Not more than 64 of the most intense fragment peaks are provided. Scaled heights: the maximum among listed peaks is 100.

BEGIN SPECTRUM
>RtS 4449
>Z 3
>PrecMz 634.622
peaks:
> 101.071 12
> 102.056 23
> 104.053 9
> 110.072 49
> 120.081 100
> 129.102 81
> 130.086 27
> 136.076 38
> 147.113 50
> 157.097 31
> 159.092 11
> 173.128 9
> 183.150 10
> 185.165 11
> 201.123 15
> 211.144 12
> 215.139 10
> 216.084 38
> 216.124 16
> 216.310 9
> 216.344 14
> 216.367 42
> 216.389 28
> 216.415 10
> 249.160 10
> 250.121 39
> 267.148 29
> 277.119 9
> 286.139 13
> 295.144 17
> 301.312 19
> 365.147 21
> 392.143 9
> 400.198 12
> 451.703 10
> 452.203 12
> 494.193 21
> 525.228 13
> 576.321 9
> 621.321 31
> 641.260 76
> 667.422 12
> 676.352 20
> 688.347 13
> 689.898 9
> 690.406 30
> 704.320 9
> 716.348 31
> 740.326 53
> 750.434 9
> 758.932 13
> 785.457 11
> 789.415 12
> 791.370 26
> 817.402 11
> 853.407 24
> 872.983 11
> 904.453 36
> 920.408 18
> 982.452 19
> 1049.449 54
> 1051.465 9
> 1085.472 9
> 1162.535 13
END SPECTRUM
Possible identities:
1) LGMRGSNTCELVFEDCK, 0.99
Explained intensity: 50% | Bonds covered: 10 of 16 | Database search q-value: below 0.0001 | From protein: Isovaleryl-CoA dehydrogenase, mitochondrial (Ivd, Q9JHI5) | Location: 244-260 | Stretches of unproven order: L1-N7
Peaks accounted for: 147.113 is y1, 250.121 is y2, 365.147 is y3, 494.193 is y4, 641.260 is y5, 740.326 is y6, 853.407 is y7, 982.452 is y8, 1085.472 is y9, 716.348 is b7, 817.402 is b8, 920.408 is b9, 1049.449 is b10, 525.228 is b10^2, 1162.535 is b11, 129.102 is y1-H2O, 130.086 is y1-NH3, 400.198 is b8-H2O^2, 451.703 is b9-H2O^2, 277.119 is int(FE), 392.143 is int(FED), 102.056 is Imm-E, 104.053 is Imm-M, 120.081 is Imm-F

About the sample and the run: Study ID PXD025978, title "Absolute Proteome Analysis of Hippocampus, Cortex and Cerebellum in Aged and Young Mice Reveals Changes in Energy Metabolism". The biological material was derived from Mus musculus. Enzyme: trypsin. Setup: Q Exactive HF, HCD.